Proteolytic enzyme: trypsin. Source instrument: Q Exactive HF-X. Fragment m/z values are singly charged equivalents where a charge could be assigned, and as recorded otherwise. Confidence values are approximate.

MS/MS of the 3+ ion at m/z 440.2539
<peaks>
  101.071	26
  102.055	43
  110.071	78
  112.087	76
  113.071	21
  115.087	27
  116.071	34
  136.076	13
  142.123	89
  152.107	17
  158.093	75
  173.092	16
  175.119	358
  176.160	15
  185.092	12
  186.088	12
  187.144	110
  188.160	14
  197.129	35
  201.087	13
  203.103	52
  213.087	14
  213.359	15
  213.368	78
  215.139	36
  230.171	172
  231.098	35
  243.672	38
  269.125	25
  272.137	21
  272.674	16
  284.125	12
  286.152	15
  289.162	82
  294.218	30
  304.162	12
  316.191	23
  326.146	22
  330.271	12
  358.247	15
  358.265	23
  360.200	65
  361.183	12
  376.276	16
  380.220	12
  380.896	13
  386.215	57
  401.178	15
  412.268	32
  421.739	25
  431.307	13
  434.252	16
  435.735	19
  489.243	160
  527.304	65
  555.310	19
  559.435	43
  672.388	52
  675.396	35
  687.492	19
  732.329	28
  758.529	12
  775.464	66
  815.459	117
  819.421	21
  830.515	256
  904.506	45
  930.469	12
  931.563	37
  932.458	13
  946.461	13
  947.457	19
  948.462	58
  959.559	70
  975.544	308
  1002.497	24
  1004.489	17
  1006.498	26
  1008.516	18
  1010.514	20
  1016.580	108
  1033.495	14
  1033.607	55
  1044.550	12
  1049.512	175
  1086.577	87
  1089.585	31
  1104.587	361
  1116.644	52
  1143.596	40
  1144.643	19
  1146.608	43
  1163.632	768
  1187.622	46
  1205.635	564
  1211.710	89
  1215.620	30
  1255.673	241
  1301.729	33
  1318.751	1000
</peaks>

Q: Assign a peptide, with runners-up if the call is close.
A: [TMT6plex]-K[TMT6plex]QDEGQR (98%)

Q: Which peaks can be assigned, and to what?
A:
imm(Q) 101.07
imm(E) 102.06
imm(R-NH3) 112.09
y1-NH3 158.09
y1 175.12
tag ion 230.17
y2-NH3 286.15
b1(2+) 294.22
b2(2+) 358.25
y3 360.20
p-H2O(3+) 434.25
y4 489.24
a1 559.44
a2 687.49
y6 732.33
b3 830.52
a4 931.56
b4 959.56
b5 1016.58
a6 1116.64
b6 1144.64
p 1318.75

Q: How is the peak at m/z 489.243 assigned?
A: The peak at m/z 489.243 is the ion y4, which here means the last 4 residues (EGQR), charge 1+.

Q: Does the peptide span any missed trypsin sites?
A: The peptide has 1, after K1.